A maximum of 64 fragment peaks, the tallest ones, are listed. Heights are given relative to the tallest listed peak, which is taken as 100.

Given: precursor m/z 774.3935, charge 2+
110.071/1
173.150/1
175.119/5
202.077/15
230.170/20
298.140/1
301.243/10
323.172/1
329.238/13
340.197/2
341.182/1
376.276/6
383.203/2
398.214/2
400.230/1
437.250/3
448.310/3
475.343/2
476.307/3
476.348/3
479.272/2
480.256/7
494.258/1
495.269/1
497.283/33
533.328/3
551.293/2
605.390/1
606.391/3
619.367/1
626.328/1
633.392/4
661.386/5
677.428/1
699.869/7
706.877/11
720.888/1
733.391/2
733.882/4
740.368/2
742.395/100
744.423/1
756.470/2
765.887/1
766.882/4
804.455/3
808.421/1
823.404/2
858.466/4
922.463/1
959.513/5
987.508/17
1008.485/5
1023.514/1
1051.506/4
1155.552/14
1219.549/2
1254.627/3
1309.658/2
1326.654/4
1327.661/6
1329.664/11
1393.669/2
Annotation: {"y1": 175.119, "y4": 400.230, "y5": 497.283, "y6": 626.328, "y7": 740.368, "y11": 1219.549, "b1": 329.238, "b2": 476.307, "b3": 533.328, "b4": 661.386, "b5": 808.421, "b6": 922.463, "b7": 1051.506, "y4-NH3": 383.203, "y5-NH3": 480.256, "y8-CH4SO": 823.404, "y10-CH4SO": 1008.485, "y11-CH4SO": 1155.552, "b5-CH4SO": 744.423, "b6-CH4SO": 858.466, "b7-CH4SO": 987.508, "a1": 301.243, "a2": 448.310, "a4": 633.392, "a7": 1023.514, "precursor-CH4SO++": 742.395, "precursor-NH3++": 765.887, "int. PPGA": 323.172, "tag ion": 230.170}
Hits:
- (tmt)-VFGQM(ox)NEPPGAR 99%
PTMs: a TMT 6/10/11-plex tag on the N-terminus and oxidation on M5; Elemental formula: C64[13C]4H107N18[15N]O20S; Monoisotopic mass: 1546.7765 Da; Precursor mass error: -2.6 ppm; Share of listed intensity explained: 71%; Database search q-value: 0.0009; Residues whose order the peaks leave open: P9-A11

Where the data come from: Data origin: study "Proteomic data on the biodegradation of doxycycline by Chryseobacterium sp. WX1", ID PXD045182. Organism(s): Chryseobacterium sp. P567. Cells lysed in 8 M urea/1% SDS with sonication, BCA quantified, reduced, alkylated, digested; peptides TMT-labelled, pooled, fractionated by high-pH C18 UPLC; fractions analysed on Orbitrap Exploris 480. The sample: strain: WX1; material: cells; time: 24 h; medium: doxycycline degradation medium. Proteins were proteolysed with trypsin. Spectra from Orbitrap Exploris 480, fragmentation method HCD.